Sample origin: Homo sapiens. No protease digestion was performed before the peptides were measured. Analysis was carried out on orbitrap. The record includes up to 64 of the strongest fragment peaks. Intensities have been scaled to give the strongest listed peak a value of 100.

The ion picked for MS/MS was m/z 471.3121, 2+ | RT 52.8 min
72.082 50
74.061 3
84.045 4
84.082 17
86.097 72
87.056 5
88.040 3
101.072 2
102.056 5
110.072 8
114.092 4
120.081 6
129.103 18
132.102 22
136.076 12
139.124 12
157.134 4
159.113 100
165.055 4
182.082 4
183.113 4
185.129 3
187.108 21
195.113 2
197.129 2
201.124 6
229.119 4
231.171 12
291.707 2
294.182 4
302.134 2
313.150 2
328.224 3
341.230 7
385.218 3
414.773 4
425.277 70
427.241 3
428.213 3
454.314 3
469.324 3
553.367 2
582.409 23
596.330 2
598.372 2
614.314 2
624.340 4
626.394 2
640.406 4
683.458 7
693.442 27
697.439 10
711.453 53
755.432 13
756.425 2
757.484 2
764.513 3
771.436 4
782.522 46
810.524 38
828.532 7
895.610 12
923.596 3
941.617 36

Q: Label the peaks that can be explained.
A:
72.082 imm(V)
84.045 imm(E-H2O)
84.082 imm(K-NH3)
86.097 imm(L/I)
102.056 imm(E)
114.092 y1-H2O
132.102 y1
157.134 a2
185.129 b2
201.124 internal-EV-CO
229.119 internal-EV
231.171 y2
291.707 b5(2+)
341.230 b3
414.773 y7(2+)
454.314 b4
469.324 internal-ARLK
582.409 b5
683.458 a6
693.442 b6-H2O
711.453 b6
782.522 a7
810.524 b7
828.532 y7
941.617 precursor

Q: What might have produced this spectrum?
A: IARLKEVL
Posterior probability: 0.99
Could also be: -
Probable second peptide in the scan: SVDSKPPVI (2+), giving b2 187.108, b3 302.134, y3 328.224, y4 425.277, b6 614.314, y6 640.406, y7 755.432